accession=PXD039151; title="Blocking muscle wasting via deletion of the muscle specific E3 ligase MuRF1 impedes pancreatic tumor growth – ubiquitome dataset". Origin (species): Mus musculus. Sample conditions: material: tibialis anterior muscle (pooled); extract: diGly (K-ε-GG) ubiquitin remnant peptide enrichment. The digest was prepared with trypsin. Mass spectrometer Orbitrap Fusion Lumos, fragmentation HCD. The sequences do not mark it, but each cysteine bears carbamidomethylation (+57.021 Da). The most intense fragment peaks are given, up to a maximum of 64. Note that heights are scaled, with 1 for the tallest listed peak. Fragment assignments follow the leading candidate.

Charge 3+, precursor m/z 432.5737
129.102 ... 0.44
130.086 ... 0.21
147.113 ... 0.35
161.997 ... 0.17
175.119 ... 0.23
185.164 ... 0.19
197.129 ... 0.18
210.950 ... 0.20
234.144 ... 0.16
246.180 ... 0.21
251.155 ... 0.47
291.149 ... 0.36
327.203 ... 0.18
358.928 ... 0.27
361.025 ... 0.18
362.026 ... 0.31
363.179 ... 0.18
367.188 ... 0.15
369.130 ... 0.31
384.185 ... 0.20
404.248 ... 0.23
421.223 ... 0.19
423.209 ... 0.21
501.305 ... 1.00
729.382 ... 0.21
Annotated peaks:
- y1+ +K, 147.113
- y2+ +V, 246.180
- y4+ +GT, 404.248
- y5+ +P, 501.305
- y5++, 251.155
- y7+ +NN, 729.382
- y1-H2O+, 129.102
- y1-NH3+, 130.086
Peptide: KTHVTNNPGTVK [fairly confident, 90%]
Mods: none
Molecular formula: C55H94N18O18
Calculated monoisotopic mass: 1294.6993 Da
Precursor error: -0.1 ppm
Bond coverage: 5 of 11
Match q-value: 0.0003
Protein: PDZ and LIM domain 5 (Pdlim5, Q9CRA2)
Observed mass: 1294.699 Da
Order not shown by the fragments: K1-T5, G9-T10